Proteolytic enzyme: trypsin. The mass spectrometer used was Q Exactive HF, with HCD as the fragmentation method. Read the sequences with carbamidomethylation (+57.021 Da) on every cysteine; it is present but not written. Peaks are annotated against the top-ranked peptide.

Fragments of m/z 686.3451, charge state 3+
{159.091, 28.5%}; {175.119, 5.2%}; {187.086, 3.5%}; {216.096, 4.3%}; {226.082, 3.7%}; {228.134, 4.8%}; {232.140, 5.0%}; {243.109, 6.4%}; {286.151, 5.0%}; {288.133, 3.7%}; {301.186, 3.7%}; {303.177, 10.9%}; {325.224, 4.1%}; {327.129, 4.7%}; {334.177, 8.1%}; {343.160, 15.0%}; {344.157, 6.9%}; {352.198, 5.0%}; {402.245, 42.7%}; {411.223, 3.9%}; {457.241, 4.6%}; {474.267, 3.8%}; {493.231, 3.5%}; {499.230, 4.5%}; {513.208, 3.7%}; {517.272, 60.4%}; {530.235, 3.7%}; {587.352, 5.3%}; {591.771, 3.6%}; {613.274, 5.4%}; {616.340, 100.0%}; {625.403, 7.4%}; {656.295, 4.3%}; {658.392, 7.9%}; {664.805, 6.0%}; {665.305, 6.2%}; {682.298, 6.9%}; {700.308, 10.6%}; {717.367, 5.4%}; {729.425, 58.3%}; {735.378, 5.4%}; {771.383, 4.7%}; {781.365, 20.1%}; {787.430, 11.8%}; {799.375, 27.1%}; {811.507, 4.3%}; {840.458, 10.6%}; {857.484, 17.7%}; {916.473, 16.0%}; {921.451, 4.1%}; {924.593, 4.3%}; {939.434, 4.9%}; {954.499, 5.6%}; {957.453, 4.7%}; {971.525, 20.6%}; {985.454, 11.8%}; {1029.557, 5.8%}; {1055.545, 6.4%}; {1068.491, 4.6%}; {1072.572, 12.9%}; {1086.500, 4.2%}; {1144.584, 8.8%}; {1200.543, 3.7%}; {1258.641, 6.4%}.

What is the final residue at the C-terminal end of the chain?
R = arginine.

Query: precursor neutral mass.
Result 2056.013 Da; calc: (m/z − 1.00728) × 3.

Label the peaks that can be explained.
m/z 175.119: y1 +R
m/z 232.140: y2 +G
m/z 303.177: y3 +A
m/z 402.245: y4 +V
m/z 517.272: y5 +D
m/z 616.340: y6 +V
m/z 729.425: y7 +L
m/z 857.484: y8 +Q
m/z 971.525: y9 +N
m/z 1072.572: y10 +T
m/z 1258.641: y11 +W
m/z 352.198: b3 +LTH
m/z 499.230: b4 +M(+15.99)
m/z 613.274: b5 +N
m/z 700.308: b6 +S
m/z 799.375: b7 +V
m/z 985.454: b8 +W
m/z 493.231: b8^2
m/z 1086.500: b9 +T
m/z 1200.543: b10 +N
m/z 664.805: b11^2 +Q
m/z 286.151: y3-17
m/z 840.458: y8-17
m/z 954.499: y9-17
m/z 1055.545: y10-17
m/z 771.383: y14-17^2
m/z 682.298: b6-18
m/z 735.378: b7-64
m/z 781.365: b7-18
m/z 921.451: b8-64
m/z 1068.491: b9-18
m/z 591.771: b10-18^2
m/z 656.295: b11-17^2
m/z 957.453: a8
m/z 216.096: internal-TN
m/z 243.109: internal-NQ
m/z 288.133: internal-WT
m/z 344.157: internal-TNQ
m/z 457.241: internal-TNQL
m/z 530.235: internal-WTNQ
m/z 159.091: imm. W
m/z 665.305: b11^2 isotope

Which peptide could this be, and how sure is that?
- LTHM(+15.99)NSVWTNQLVDVAGR (prob. 99%)
Apparently also in the isolation window: LNDLEEALQQAK (2+, m/z 686.36): b2 228.134, b3 343.160, y4 474.267, y5 587.352, y6 658.392, y7 787.430, y8 916.473, y9 1029.557, y10 1144.584